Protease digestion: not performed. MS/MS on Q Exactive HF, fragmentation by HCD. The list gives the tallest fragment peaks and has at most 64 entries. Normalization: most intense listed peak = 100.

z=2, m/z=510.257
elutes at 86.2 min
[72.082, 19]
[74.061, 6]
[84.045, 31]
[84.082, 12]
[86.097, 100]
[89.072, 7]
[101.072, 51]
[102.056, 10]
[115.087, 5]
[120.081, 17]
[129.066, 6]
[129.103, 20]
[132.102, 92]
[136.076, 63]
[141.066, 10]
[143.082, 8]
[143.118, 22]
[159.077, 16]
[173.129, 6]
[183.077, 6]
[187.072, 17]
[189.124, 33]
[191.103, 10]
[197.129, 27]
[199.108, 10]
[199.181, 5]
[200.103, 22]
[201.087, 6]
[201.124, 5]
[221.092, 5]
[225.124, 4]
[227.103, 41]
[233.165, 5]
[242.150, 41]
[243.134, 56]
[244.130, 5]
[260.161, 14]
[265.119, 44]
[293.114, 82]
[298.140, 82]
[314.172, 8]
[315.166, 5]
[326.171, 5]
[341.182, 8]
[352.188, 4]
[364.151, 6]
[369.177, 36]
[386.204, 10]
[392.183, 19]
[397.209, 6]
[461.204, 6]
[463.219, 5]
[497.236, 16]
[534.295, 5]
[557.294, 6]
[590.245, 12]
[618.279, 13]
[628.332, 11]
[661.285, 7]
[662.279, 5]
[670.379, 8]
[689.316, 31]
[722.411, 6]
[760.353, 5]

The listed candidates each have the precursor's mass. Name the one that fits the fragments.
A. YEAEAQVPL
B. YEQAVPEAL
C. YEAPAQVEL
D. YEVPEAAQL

Candidate D. b and y ions matched in the spectrum: 3 for A, 2 for B, 4 for C and 8 for D.

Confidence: confident, 99%
Annotated peaks:
86.097	Imm-L/I
132.102	y1
298.140	int PEA
293.114	b2
136.076	Imm-Y
243.134	y2-17
101.072	Imm-Q
265.119	a2
242.150	y2-18
227.103	int PE
369.177	int PEAA
84.045	Imm-E-18
689.316	b6
197.129	int VP
200.103	int AQ
392.183	b3
72.082	Imm-V
497.236	int PEAAQ
260.161	y2
618.279	b5
628.332	y6
102.056	Imm-E
199.108	int PE-28
314.172	y3-17
143.082	int AA
201.087	int EA
397.209	int VPEA
183.077	int EA-18
326.171	int EVP
115.087	int AA-28
760.353	b7